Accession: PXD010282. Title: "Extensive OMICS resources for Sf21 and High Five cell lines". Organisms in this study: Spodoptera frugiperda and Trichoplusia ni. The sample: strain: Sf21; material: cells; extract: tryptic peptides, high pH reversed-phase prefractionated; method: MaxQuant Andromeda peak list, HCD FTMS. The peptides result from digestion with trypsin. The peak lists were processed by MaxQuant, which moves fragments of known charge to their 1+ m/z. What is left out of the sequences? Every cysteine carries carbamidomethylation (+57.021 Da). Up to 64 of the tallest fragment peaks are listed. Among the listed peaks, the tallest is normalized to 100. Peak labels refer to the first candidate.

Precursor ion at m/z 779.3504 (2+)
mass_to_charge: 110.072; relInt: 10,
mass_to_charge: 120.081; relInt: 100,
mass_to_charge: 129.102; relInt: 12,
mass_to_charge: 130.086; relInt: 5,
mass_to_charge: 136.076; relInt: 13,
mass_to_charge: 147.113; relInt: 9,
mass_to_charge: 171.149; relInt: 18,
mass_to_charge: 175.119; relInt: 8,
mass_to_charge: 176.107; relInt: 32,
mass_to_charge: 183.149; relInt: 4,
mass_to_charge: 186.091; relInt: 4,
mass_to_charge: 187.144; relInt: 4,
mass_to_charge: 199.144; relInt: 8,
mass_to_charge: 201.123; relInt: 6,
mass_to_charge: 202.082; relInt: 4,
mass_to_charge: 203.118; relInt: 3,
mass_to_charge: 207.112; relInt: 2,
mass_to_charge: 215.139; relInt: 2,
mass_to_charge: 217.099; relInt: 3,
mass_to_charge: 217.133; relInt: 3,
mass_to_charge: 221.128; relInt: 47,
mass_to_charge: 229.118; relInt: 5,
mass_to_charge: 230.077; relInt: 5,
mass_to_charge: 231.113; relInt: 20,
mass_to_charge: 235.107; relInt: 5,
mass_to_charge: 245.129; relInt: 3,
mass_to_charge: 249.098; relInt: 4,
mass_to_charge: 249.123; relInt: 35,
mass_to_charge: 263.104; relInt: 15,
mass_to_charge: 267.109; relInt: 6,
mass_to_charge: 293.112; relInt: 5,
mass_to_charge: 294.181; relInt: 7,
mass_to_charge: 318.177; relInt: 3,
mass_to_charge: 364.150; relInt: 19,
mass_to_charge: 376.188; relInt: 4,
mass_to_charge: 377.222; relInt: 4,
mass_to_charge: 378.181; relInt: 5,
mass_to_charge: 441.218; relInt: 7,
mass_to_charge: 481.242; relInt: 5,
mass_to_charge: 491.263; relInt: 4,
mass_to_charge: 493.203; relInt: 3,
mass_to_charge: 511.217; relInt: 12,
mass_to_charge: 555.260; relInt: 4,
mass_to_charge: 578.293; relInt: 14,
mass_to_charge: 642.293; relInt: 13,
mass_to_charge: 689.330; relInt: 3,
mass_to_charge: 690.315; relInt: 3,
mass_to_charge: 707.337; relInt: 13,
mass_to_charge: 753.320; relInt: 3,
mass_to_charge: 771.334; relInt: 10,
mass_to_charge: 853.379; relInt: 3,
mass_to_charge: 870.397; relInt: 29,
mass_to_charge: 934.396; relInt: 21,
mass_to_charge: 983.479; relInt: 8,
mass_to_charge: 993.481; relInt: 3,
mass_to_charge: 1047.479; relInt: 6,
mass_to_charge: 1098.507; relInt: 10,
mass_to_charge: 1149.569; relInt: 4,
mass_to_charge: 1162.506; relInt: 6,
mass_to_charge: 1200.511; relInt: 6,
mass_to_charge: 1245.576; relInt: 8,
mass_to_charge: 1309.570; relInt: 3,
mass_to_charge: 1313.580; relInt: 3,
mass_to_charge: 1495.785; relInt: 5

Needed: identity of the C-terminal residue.
K = lysine.

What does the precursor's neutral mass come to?
1556.686 Da [(m/z − 1.00728) × 2].

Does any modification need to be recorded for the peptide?
Yes; oxidation on M10.

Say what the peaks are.
147.113 = y1 +K, 294.181 = y2 +F, 441.218 = y3 +M(+15.99), 555.260 = y4 +N, 642.293 = y5 +S, 771.334 = y6 +E, 934.396 = y7 +Y, 1047.479 = y8 +I, 1162.506 = y9 +D, 1309.570 = y10 +F, 249.123 = b2 +FT, 511.217 = b4 +FD, 129.102 = y1-H2O, 130.086 = y1-NH3, 491.263 = y4-CH4SO, 578.293 = y5-CH4SO, 707.337 = y6-CH4SO, 753.320 = y6-H2O, 870.397 = y7-CH4SO, 983.479 = y8-CH4SO, 1098.507 = y9-CH4SO, 1245.576 = y10-CH4SO, 231.113 = b2-H2O, 378.181 = b3-H2O, 493.203 = b4-H2O, 221.128 = a2, 201.123 = DI-CO internal, 202.082 = SN internal, 229.118 = DI internal, 235.107 = FD-CO internal, 263.104 = FD internal, 293.112 = YE internal, 364.150 = TFD internal, 376.188 = FDI internal, 120.081 = imm(F), 136.076 = imm(Y)

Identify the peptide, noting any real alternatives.
FTFDIYESNM(+15.99)FK
Posterior probability: 99%

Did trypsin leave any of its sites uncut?
No.